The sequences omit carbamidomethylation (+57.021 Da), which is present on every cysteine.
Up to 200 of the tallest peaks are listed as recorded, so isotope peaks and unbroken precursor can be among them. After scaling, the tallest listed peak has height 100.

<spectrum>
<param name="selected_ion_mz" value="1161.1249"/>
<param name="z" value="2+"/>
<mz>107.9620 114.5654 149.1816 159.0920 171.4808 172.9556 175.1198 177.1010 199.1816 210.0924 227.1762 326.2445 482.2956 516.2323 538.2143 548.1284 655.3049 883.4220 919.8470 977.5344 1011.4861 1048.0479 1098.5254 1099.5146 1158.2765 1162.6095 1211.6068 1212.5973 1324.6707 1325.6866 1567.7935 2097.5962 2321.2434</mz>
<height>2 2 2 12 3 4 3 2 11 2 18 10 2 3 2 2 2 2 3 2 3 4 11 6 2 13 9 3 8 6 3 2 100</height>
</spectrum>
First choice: IIVLDEADKLLSQEFTSLMR
Estimated probability: 90%
Modifications: none | Elemental formula: C103H173N25O33S | Calculated monoisotopic mass: 2320.2348 Da | Precursor error: +0.2 ppm | Intensity explained: 70% | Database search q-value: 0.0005 | Organism: Trypanosoma brucei | Measured neutral mass: 2320.235 Da
Annotation: 175.1198: y1+ | 199.1816: a2+ | 227.1762: b2+ | 326.2445: b3+ | 883.4220: y7+ | 1011.4861: y8+ | 1048.0479: y18++ | 1098.5254: y9+ | 1211.6068: y10+ | 1324.6707: y11+ | 1567.7935: y13+ | 2321.2434: precursor+

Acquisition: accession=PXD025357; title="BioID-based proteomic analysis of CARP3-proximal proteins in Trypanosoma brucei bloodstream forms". The sample analysed here came from Trypanosoma brucei. Sample conditions: material: cells; time: bloodstream form. Proteins were proteolysed with trypsin. MS/MS acquired on Q Exactive. Fragment m/z values are singly charged equivalents where a charge could be assigned, and as recorded otherwise.